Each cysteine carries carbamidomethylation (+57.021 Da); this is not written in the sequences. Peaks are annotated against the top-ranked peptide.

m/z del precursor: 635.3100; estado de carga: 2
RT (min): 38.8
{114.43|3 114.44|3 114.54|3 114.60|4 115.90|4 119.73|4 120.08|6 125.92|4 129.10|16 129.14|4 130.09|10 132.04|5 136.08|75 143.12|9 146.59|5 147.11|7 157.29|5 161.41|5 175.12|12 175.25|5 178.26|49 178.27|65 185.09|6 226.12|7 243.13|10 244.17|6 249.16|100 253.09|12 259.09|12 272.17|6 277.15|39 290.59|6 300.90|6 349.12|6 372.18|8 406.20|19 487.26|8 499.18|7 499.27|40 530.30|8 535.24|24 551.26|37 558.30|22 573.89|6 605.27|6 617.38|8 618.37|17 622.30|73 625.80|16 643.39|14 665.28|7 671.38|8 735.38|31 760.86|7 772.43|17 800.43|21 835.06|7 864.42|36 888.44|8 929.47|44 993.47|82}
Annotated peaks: 249.16 a(2), 993.47 y(8), 136.08 immonium Y, 622.30 y(5), 929.47 y(8)-64, 277.15 b(2), 551.26 y(4), 864.42 y(7), 735.38 y(6), 535.24 b(4), 558.30 y(5)-64, 800.43 y(7)-64, 406.20 b(3), 259.09 int(EE), 175.12 y(1), 243.13 int(LE), 372.18 int(LEE), 487.26 y(4)-64, 671.38 y(6)-64, 605.27 y(5)-17
Sequence: YLEEIATQM(+15.99)R
Confidence: 99%
PTMs: oxidation on M9
Elemental formula: C54H88N14O19S
Monoisotopic mass: 1268.6071 Da
Error: -1.3 ppm
Source protein: ATP-dependent 6-phosphofructokinase (PFKP, A0A8I5N1Y0)
Location: 470-479
Neutral mass: 1268.605 Da
Stretches of unproven order: Y1-L2, T7-M9

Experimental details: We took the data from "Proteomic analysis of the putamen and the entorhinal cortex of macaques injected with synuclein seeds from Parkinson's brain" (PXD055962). Experimental condition: organism: Papio (baboon). Digestion of the proteins employed trypsin. The instrument in this experiment was Orbitrap Fusion Lumos; ions were fragmented by HCD.